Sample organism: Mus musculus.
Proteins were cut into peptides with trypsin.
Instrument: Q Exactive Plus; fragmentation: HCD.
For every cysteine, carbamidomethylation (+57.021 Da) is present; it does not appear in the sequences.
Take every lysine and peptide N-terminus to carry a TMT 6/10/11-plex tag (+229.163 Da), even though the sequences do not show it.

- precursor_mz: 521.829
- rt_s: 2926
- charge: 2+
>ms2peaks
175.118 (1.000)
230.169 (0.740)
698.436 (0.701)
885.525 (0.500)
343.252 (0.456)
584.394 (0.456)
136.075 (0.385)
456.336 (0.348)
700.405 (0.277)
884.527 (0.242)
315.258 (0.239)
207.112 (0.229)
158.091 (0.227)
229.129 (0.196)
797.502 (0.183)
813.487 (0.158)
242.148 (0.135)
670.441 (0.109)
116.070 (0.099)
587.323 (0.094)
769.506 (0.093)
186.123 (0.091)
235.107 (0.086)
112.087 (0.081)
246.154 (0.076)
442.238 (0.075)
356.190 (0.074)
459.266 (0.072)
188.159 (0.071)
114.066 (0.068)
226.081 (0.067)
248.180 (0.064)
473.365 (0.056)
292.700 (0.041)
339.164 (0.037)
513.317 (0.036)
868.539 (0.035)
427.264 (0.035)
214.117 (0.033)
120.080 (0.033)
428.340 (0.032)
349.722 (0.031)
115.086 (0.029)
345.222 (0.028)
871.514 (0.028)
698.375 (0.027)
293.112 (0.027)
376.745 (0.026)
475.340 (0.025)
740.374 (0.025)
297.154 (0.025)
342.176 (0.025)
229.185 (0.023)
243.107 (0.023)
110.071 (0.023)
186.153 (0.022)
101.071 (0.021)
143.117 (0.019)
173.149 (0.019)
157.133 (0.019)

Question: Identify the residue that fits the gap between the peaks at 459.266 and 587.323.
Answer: The two peaks differ by 128.057; this matches glutamine (Q), residue mass 128.059.

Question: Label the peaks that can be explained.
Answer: 101.071 = Q immonium, 112.087 = R-NH3 immonium, 158.091 = y1-NH3+, 175.118 = y1+, 186.123 = internal NV-CO, 214.117 = internal NV, 229.129 = y2-NH3+, 230.169 = intact tag, 242.148 = internal LQ, 243.107 = internal QN, 246.154 = y2+, 315.258 = a1+, 342.176 = internal QNV, 343.252 = b1+, 345.222 = y3+, 356.190 = internal LQN, 428.340 = a2+, 442.238 = y4-NH3+, 456.336 = b2+, 459.266 = y4+, 513.317 = precursor-NH3++, 584.394 = b3+, 587.323 = y5+, 670.441 = a4+, 698.436 = b4+, 700.405 = y6+, 769.506 = a5+, 797.502 = b5+, 868.539 = b6+

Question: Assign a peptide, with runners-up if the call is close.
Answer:
- LLQNVAR (99%)

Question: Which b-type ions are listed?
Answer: b1, b2, b3, b4, b5 and b6.

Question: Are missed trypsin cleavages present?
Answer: No missed sites.

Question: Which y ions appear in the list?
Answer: y1, y2, y3, y4, y5 and y6.

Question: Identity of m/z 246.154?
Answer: The m/z 246.154 peak is y2+, meaning the last 2 residues (AR), charge 1+.